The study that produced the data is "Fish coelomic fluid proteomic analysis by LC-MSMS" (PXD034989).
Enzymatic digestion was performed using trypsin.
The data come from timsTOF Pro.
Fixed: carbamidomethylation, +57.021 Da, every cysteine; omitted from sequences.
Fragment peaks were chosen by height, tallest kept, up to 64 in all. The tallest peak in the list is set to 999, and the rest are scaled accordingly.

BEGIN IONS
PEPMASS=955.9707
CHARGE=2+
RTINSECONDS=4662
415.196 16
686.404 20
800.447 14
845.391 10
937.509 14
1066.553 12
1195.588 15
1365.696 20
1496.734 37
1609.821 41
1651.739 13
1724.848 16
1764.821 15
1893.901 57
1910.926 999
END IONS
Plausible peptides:
1) WDIMGLEEHNSPLELK - 0.99
Formula: C85H131N21O27S
Backbone bonds with an ion: 11 of 15
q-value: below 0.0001
Precursor neutral mass: 1909.927 Da
Order not fixed by the main ion series: G5-L6, S11-E14
Peak annotations:
686.404	y6
800.447	y7
937.509	y8
1066.553	y9
1195.588	y10
1365.696	y12
1496.734	y13
1609.821	y14
1724.848	y15
415.196	b3
845.391	b7
1651.739	b14
1764.821	b15
1910.926	precursor